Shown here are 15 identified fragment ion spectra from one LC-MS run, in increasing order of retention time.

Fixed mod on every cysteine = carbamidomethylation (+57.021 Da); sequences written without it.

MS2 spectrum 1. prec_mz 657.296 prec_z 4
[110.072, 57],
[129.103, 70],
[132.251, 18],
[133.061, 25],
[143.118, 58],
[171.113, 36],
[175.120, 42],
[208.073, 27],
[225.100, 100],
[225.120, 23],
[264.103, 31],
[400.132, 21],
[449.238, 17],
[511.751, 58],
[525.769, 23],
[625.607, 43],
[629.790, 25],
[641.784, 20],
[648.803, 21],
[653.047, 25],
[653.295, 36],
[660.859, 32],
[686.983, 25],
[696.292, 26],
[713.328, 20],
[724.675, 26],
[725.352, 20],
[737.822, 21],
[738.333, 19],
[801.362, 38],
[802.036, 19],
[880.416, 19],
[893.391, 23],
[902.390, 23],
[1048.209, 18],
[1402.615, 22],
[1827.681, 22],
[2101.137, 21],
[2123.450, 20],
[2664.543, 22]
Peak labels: 175.12 [y1], 449.24 [y3], 225.12 [y3^2], 629.79 [y11^2], 737.82 [y13^2], 686.98 [y19^3], 724.68 [y20^3], 801.36 [y22^3], 225.10 [b2], 696.29 [b7], 713.33 [b14^2], 893.39 [y16-NH3^2], 653.05 [prec-NH3^4], 110.07 [Imm-H], 653.30 [prec-NH3^4 M+1]
Top hit: SHDDLGAKAEQSEGHTDENGVHHR
Est. probability: 0.90
Also possible: n/a
Bond coverage: 9 of 23

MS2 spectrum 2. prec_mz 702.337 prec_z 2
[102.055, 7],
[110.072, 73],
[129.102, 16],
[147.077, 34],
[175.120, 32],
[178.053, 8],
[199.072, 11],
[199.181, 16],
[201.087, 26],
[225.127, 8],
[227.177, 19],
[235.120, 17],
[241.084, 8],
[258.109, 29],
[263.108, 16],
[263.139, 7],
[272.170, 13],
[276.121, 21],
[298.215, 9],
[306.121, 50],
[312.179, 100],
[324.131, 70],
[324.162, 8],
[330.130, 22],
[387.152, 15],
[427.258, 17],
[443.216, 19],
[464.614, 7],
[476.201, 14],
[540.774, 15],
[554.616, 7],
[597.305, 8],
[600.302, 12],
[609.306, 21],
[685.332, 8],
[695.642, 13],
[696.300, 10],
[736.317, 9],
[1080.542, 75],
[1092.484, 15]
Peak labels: 175.12 [y1], 312.18 [y2], 1080.54 [y10], 540.77 [y10^2], 609.31 [y11^2], 324.13 [b3], 736.32 [b7], 1092.48 [b11], 600.30 [y11-H2O^2], 306.12 [b3-H2O], 235.12 [int. HP], 102.06 [Imm-E], 110.07 [Imm-H]
Top hit: GEHPSEVLAGDHR
Est. probability: 0.90
Also possible: n/a
Bond coverage: 5 of 12

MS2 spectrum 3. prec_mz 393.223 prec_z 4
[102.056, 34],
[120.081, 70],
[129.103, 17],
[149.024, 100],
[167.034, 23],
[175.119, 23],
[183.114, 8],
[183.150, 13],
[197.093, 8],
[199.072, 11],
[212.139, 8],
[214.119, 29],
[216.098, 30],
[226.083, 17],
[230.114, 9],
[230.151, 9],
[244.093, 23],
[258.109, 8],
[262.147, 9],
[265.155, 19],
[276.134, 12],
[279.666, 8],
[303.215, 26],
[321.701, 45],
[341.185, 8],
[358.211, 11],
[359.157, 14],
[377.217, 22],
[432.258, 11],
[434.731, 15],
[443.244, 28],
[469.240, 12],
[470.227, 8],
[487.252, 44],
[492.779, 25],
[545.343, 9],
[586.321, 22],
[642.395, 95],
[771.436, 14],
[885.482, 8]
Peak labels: 175.12 [y1], 303.22 [y2], 432.26 [y3], 545.34 [y4], 642.40 [y5], 321.70 [y5^2], 771.44 [y6], 885.48 [y7], 443.24 [y7^2], 492.78 [y8^2], 230.15 [b2], 358.21 [b3], 487.25 [b4], 586.32 [b5], 377.22 [y6-H2O^2], 434.73 [y7-NH3^2], 212.14 [b2-H2O], 341.19 [b3-NH3], 469.24 [b4-H2O], 470.23 [b4-NH3], 214.12 [int. VN], 216.10 [int. NE-CO], 226.08 [int. NE-H2O], 230.11 [int. TQ], 244.09 [int. NE], 258.11 [int. QE], 359.16 [int. TQE], 102.06 [Imm-E]
Top hit: KTQEVVNEPLEKR
Est. probability: 0.90
Also possible: n/a
Bond coverage: 11 of 12

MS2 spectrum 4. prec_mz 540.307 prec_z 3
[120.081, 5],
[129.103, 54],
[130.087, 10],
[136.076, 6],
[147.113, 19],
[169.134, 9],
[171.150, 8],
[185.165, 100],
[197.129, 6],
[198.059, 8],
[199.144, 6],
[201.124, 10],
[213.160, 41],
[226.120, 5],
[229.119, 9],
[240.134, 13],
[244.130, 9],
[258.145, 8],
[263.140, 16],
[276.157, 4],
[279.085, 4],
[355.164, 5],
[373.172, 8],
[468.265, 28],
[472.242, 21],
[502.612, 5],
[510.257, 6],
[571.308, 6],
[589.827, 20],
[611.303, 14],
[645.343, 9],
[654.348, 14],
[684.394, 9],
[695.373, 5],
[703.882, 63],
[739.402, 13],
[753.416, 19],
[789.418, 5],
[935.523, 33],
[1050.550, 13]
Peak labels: 147.11 [y1], 276.16 [y2], 510.26 [y4], 611.30 [y5], 739.40 [y6], 935.52 [y8], 468.27 [y8^2], 1050.55 [y9], 589.83 [y10^2], 654.35 [y11^2], 703.88 [y12^2], 753.42 [y13^2], 502.61 [y13^3], 213.16 [b2], 684.39 [b6], 129.10 [y1-H2O], 130.09 [y1-NH3], 258.15 [y2-H2O], 645.34 [y11-H2O^2], 695.37 [y12-NH3^2], 185.17 [a2], 169.13 [int. PV-CO], 171.15 [int. VV-CO], 197.13 [int. PV], 199.14 [int. VV], 201.12 [int. VE-CO], 229.12 [int. VE], 244.13 [int. KD], 355.16 [int. EKD-H2O], 373.17 [int. EKD], 472.24 [int. VEKD], 120.08 [Imm-F]
Top hit: IVVEKDPVKTSFEK
Est. probability: 0.99
Also possible: n/a
Bond coverage: 11 of 13
Source protein: Photosystem I P700 chlorophyll a apoprotein A1 (psaA, P06406)
Location: 12-25
Protein's organism: Marchantia polymorpha

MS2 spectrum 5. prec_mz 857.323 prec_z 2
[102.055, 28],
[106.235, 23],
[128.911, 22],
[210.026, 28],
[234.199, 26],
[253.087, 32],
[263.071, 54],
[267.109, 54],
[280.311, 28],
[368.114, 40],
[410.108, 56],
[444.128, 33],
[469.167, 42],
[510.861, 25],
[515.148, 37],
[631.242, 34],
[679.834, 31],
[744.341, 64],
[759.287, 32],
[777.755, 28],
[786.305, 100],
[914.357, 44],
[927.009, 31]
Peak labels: 253.09 [y2], 368.11 [y3], 515.15 [y4], 267.11 [b2], 469.17 [b4], 786.31 [b7], 914.36 [b9], 410.11 [int. M(+15.99)DM(+15.99)], 102.06 [Imm-E]
Top hit: HESDSMVGAGDIM(+15.99)DM(+15.99)S
Est. probability: 0.90
Also possible: n/a
Bond coverage: 7 of 15

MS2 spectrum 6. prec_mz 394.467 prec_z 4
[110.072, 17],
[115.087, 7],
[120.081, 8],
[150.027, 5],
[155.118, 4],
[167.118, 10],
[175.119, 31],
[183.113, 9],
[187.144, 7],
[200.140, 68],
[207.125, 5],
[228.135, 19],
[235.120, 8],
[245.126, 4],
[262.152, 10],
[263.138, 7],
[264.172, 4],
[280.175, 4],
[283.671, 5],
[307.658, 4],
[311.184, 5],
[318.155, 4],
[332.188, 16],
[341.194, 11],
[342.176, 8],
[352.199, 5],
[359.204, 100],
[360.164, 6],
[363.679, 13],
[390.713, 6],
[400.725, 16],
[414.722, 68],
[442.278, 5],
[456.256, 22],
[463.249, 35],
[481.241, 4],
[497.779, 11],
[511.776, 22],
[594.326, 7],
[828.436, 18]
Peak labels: 175.12 [y1], 262.15 [y2], 359.20 [y3], 456.26 [y4], 352.20 [b3], 481.24 [b4], 594.33 [b5], 828.44 [b7], 414.72 [b7^2], 463.25 [b8^2], 511.78 [b9^2], 245.13 [y2-NH3], 341.19 [y3-H2O], 342.18 [y3-NH3], 187.14 [a2], 207.13 [int. PH-CO], 235.12 [int. PH], 110.07 [Imm-H]
Top hit: TLHELPHPPPPPSR
Est. probability: 0.99
Also possible: n/a
Bond coverage: 10 of 13

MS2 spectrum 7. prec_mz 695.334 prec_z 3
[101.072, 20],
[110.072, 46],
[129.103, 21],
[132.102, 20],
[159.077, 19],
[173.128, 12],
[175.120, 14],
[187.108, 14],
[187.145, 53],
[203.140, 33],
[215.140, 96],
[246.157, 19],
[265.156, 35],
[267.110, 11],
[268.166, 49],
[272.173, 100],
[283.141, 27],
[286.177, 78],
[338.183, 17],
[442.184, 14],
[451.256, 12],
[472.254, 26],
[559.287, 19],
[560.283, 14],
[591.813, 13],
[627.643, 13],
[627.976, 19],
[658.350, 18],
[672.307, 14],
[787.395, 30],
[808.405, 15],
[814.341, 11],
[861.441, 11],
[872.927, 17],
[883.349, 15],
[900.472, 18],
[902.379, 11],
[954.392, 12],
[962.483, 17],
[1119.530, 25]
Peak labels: 472.25 [y4], 559.29 [y5], 658.35 [y6], 787.40 [y7], 900.47 [y8], 591.81 [y11^2], 902.38 [b10], 129.10 [y1-H2O], 101.07 [a2]
Top hit: AGGETAAETNPGQIEVSPNNK
Est. probability: 0.90
Also possible: n/a
Bond coverage: 6 of 20

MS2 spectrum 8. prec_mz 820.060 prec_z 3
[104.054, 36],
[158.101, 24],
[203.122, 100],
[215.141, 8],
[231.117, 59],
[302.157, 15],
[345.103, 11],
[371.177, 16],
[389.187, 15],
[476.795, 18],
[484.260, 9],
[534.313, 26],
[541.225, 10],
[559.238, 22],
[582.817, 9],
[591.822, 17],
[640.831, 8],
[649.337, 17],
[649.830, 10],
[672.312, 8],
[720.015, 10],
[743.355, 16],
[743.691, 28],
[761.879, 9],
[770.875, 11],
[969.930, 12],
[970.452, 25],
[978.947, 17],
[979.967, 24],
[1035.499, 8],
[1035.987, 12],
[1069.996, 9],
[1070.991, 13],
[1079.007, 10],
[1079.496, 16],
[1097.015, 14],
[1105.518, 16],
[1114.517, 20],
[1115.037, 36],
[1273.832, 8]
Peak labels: 476.80 [y8^2], 534.31 [y9^2], 591.82 [y10^2], 649.34 [y11^2], 770.88 [y13^2], 978.95 [y17^2], 1035.50 [y18^2], 1079.01 [y19^2], 1114.52 [y20^2], 743.36 [y20^3], 231.12 [b2], 302.16 [b3], 389.19 [b4], 582.82 [y10-H2O^2], 640.83 [y11-NH3^2], 761.88 [y13-H2O^2], 969.93 [y17-H2O^2], 970.45 [y17-NH3^2], 1070.00 [y19-H2O^2], 1105.52 [y20-H2O^2], 371.18 [b4-H2O], 484.26 [b5-H2O], 203.12 [a2], 215.14 [int. IT], 104.05 [Imm-M], 743.69 [y20^3 M+1]
Top hit: MVASITEADQDDDDRAPLRPSR
Est. probability: 0.90
Also possible: n/a
Bond coverage: 9 of 21

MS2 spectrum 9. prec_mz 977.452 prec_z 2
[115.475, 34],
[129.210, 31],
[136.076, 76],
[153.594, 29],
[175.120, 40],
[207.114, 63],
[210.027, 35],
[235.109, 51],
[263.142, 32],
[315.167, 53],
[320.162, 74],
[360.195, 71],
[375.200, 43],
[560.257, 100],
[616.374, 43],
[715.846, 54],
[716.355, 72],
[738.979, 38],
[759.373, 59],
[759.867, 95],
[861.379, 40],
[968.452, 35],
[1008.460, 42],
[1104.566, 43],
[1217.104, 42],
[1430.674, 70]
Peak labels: 175.12 [y1], 375.20 [y3], 616.37 [y5], 1104.57 [y9], 1430.67 [y12], 715.85 [y12^2], 759.37 [y13^2], 235.11 [b2], 207.11 [a2], 968.45 [prec-H2O^2], 136.08 [Imm-Y]
Top hit: AYSDSPNDEMIDKLAER
Est. probability: 0.90
Also possible: n/a
Bond coverage: 7 of 16

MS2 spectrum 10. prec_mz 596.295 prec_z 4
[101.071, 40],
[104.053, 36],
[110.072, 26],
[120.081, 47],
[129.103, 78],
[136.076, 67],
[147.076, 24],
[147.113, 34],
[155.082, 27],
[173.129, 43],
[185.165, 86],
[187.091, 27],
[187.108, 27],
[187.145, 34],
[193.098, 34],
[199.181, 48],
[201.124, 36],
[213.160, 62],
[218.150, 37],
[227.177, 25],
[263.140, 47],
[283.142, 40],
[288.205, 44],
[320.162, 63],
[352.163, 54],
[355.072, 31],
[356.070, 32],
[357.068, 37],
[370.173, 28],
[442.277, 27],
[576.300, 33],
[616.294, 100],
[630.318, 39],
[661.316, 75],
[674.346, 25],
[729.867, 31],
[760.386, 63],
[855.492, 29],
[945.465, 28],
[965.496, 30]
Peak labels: 147.11 [y1], 218.15 [y2], 674.35 [y12^2], 661.32 [b5], 760.39 [b6], 129.10 [y1-H2O], 201.12 [y2-NH3], 630.32 [y11-NH3^2], 729.87 [y13-NH3^2], 101.07 [Imm-Q], 104.05 [Imm-M]
Top hit: MREIMVM(+15.99)QAQSCDLKDLVAK
Est. probability: 0.90
Also possible: n/a
Bond coverage: 5 of 19

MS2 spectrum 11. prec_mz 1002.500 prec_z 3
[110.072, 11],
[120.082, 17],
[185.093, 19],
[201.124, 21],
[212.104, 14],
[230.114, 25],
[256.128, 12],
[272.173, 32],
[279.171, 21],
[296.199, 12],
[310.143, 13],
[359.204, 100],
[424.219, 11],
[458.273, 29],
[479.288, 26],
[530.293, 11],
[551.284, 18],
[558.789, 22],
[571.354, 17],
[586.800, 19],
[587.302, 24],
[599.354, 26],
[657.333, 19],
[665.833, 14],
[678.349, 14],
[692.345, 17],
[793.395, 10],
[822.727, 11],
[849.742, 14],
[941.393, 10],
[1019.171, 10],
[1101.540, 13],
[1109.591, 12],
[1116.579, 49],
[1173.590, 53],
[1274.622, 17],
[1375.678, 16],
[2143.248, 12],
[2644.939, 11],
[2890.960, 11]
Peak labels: 272.17 [y2], 359.20 [y3], 458.27 [y4], 571.35 [y5], 1116.58 [y10], 558.79 [y10^2], 1173.59 [y11], 587.30 [y11^2], 1274.62 [y12], 1375.68 [y13], 230.11 [b2], 424.22 [b4], 1109.59 [y11-CH4SO], 212.10 [b2-H2O], 310.14 [b3-NH3], 185.09 [int. PS], 201.12 [int. IS], 256.13 [int. TGP], 599.35 [int. PPPPPI]
Top hit: QTPPPPPISTGQEAGTATTGPSDM(+15.99)VIVSPR
Est. probability: 0.90
Also possible: n/a
Bond coverage: 10 of 29

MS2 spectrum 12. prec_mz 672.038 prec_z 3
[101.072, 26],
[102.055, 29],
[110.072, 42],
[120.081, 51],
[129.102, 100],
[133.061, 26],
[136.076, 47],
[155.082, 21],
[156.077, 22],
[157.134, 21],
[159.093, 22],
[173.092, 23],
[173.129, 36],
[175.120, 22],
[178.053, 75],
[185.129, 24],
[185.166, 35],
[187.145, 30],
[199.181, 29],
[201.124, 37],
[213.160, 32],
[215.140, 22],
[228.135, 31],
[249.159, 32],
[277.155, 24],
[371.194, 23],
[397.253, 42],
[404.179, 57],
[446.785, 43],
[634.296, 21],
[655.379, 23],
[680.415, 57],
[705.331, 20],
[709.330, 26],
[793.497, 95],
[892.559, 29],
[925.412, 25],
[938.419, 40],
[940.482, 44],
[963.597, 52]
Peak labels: 938.42 [y8], 680.42 [b6], 793.50 [b7], 397.25 [b7^2], 892.56 [b8], 446.79 [b8^2], 963.60 [b9], 129.10 [y1-H2O], 705.33 [y6-NH3], 120.08 [b2-NH3^2], 102.06 [Imm-E]
Top hit: VRPVVELVALTDEM(+15.99)KNGK
Est. probability: 0.90
Also possible: n/a
Bond coverage: 5 of 17
Source protein: 60S ribosomal protein L13 (MARPO_0055s0071, A0A2R6WVD2)
Location: 159-176
Protein's organism: Marchantia polymorpha

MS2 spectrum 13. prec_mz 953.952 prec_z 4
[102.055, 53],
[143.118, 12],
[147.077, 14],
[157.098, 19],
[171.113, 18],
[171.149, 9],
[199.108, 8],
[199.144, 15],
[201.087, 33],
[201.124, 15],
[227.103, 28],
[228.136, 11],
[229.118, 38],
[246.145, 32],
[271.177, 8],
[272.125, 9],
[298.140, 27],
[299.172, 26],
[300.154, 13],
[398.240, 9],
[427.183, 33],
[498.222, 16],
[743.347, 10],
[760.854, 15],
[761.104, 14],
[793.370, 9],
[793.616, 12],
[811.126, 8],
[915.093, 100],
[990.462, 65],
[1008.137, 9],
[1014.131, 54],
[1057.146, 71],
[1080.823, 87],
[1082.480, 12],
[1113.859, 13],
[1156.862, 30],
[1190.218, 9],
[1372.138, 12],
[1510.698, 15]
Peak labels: 147.08 [y2], 246.15 [y3], 1372.14 [b25^2], 915.09 [b25^3], 990.46 [b27^3], 1014.13 [b28^3], 1057.15 [b29^3], 1080.82 [b30^3], 1113.86 [b31^3], 1156.86 [b32^3], 228.14 [y3-H2O], 143.12 [int. AV-CO], 157.10 [int. VG], 171.11 [int. AV], 171.15 [int. VV-CO], 199.11 [int. EP-CO], 199.14 [int. VV], 201.09 [int. AE], 201.12 [int. EV-CO], 227.10 [int. EP], 229.12 [int. EV], 272.13 [int. VGD], 298.14 [int. AEP], 300.15 [int. EAV], 427.18 [int. AEPE], 498.22 [int. PEAEA], 102.06 [Imm-E]
Top hit: LM(+15.99)EVHGDYSEEVGAKIERPVGDDAEPEAEAVEVVGA
Est. probability: 0.90
Also possible: n/a
Bond coverage: 9 of 35
Source protein: Small ribosomal subunit protein eS1 (Mp_6g02810, A0AAF6BMW7)
Location: 228-263
Protein's organism: Marchantia polymorpha

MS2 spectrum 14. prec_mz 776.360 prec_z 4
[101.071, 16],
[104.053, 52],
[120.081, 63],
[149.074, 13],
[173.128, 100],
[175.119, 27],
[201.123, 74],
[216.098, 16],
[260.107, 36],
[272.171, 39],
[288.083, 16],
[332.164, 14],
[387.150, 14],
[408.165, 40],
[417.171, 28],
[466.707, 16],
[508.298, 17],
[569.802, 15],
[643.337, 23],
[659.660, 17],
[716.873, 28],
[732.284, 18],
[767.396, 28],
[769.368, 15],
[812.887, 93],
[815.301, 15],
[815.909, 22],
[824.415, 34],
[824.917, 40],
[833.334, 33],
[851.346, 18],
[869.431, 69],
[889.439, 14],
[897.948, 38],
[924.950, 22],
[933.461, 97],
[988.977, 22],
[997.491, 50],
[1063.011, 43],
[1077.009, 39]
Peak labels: 175.12 [y1], 272.17 [y2], 508.30 [y4], 569.80 [y11^2], 643.34 [y12^2], 716.87 [y13^2], 767.40 [y14^2], 824.42 [y15^2], 897.95 [y16^2], 933.46 [y17^2], 1077.01 [y20^2], 851.35 [b8], 815.91 [y15-NH3^2], 889.44 [y16-NH3^2], 924.95 [y17-NH3^2], 732.28 [b7-H2O], 833.33 [b8-H2O], 173.13 [int. TV-CO], 201.12 [int. TV], 216.10 [int. NT], 288.08 [int. GDD], 387.15 [int. VGDD], 104.05 [Imm-M], 120.08 [Imm-F], 824.92 [y15^2 M+1]
Top hit: M(+15.99)PSDTTTTVGDDAFNTFFSETGAGKHVPR
Est. probability: 0.90
Also possible: n/a
Bond coverage: 12 of 28

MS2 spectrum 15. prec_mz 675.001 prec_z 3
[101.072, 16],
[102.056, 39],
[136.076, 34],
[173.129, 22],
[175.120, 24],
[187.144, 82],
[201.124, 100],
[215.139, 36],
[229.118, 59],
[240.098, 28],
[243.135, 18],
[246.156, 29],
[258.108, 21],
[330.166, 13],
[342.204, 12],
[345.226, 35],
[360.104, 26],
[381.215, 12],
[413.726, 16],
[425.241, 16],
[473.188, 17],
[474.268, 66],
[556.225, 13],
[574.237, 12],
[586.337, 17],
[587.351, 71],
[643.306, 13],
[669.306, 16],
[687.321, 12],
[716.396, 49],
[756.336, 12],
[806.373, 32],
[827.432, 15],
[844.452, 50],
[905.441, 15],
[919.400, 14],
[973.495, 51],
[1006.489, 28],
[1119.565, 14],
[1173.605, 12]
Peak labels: 175.12 [y1], 246.16 [y2], 345.23 [y3], 474.27 [y4], 587.35 [y5], 716.40 [y6], 844.45 [y7], 973.50 [y8], 1173.61 [y10], 215.14 [b2], 330.17 [b3], 574.24 [b5], 687.32 [b6], 827.43 [y7-NH3], 413.73 [y7-H2O^2], 556.23 [b5-H2O], 669.31 [b6-H2O], 919.40 [b8-H2O], 187.14 [a2], 173.13 [int. SI-CO], 201.12 [int. SI], 229.12 [int. LD], 240.10 [int. EQ-H2O], 243.14 [int. EL], 258.11 [int. EQ], 342.20 [int. IEV], 360.10 [int. DDE], 473.19 [int. LDDE], 101.07 [Imm-Q], 102.06 [Imm-E], 136.08 [Imm-Y]
Top hit: TLDDELYSIEQEIEVAR
Est. probability: 0.99
Also possible: n/a
Bond coverage: 13 of 16
Source protein: Uncharacterized protein (AXG93_3102s1490, A0A176WA79)
Location: 108-124
Protein's organism: Marchantia polymorpha

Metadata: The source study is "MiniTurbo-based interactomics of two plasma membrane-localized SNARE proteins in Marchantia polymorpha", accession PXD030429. The material is from Marchantia polymorpha. Cleavage enzyme: trypsin. Mass spectrometer Q Exactive, fragmentation HCD.